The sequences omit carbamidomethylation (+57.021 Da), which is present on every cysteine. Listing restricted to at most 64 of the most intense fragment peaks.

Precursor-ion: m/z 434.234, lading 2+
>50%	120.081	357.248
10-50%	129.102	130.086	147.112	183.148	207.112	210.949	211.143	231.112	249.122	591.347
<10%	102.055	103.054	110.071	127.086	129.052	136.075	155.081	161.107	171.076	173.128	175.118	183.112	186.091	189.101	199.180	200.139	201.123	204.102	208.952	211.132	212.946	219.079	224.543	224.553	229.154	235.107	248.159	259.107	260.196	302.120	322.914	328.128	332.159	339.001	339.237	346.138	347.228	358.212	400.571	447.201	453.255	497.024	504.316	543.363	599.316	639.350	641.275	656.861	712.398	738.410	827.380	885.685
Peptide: EFSFPIK (near certain)
Modified residues: none | Molecular formula: C43H62N8O11 | Theoretical neutral mass: 866.4538 Da | Explained intensity: 70% | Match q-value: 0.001 | Residues whose order the peaks leave open: none
Annotated peaks: y1 at 147.112, y2 at 260.196, y3 at 357.248, y4 at 504.316, y5 at 591.347, y6 at 738.410, y1-H2O at 129.102, y1-NH3 at 130.086, y3-H2O at 339.237, b2-H2O at 259.107, b3-H2O at 346.138, a1 at 102.055, a2 at 249.122, internal PI-CO at 183.148, internal FS-CO at 207.112, internal PI at 211.143, internal FS at 235.107, internal SFP at 332.159, internal FPI at 358.212, imm(F) at 120.081

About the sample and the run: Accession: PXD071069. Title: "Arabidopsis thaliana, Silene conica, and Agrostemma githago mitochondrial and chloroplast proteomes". Recorded for this sample: organism: Arabidopsis thaliana; strain: Col-0; material: purified chloroplasts from rosette leaves; time: about 9 weeks after sowing; medium: potting mix, short day (10 h light); extract: PreOmics iST lysis, S-trap tryptic digest. Digestion was done with trypsin. Spectra were acquired by HCD fragmentation; the instrument was Q Exactive HF.